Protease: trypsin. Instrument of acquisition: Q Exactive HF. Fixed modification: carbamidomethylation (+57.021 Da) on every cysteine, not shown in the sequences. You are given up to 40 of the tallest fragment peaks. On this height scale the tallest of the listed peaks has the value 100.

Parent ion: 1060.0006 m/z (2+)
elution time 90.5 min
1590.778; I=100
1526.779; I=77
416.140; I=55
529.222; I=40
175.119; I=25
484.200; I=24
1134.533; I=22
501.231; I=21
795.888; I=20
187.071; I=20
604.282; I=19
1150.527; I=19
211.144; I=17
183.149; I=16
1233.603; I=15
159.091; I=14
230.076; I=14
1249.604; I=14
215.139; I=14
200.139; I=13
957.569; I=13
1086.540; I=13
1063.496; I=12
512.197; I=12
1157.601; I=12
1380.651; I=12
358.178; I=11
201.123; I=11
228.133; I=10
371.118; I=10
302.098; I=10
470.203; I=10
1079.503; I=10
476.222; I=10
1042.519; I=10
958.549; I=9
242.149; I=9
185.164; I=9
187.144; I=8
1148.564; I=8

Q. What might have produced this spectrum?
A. DADNIPLM(+15.99)VANTLMGAWDR - 0.90 or DADNIPLMVANTLM(+15.99)GAWDR - 0.05

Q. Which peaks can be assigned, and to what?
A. y1 at 175.119, y3 at 476.222, y5 at 604.282, y9 at 1063.496, y10 at 1134.533, y11 at 1233.603, y12 at 1380.651, y14 at 1590.778, y14²⁺ at 795.888, b2 at 187.071, b3 at 302.098, b4 at 416.140, b5 at 529.222, y14-CH4SO at 1526.779, b5-NH3 at 512.197, a5 at 501.231, internal IP-CO at 183.149, internal TL-CO at 187.144, internal NI-CO at 200.139, internal IP at 211.144, internal TL at 215.139, internal NI at 228.133, internal DN at 230.076, internal PLM(+15.99) at 358.178, Imm-W at 159.091

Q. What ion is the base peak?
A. The identity of the m/z 1590.778 peak is y14: the last 14 residues (PLMVANTLMGAWDR), charge 1+.

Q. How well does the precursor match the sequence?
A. Calc. m/z 1060.0010, error -0.4 ppm.